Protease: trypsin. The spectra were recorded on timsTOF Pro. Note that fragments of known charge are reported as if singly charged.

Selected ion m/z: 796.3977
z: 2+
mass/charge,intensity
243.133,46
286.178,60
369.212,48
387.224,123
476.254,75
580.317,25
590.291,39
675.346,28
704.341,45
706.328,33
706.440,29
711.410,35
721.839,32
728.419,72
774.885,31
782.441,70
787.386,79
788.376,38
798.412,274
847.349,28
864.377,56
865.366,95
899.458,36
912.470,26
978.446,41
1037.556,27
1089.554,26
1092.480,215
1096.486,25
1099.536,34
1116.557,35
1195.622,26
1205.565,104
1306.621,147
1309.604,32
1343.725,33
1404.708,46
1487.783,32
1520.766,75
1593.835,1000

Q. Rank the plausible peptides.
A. AK[hydroxyisobutyryl]TIDLC[Carbamidomethyl]NNPMTK
Chance of being right: 90%

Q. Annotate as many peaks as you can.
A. 476.25: y4, 590.29: y5, 704.34: y6, 864.38: y7, 1092.48: y9, 1205.57: y10, 1306.62: y11, 1520.77: y12, 286.18: b2, 387.22: b3, 728.42: b6, 1116.56: b9, 847.35: y7-NH3, 369.21: b3-H2O, 787.39: precursor-H2O++

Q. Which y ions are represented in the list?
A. y4, y5, y6, y7, y9, y10, y11 and y12.

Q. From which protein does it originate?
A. UDP-glucose:glycoprotein glucosyltransferase 1 (Uggt1, Q6P5E4), residues 1487 to 1499.

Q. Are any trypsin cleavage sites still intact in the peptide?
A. Count: 0.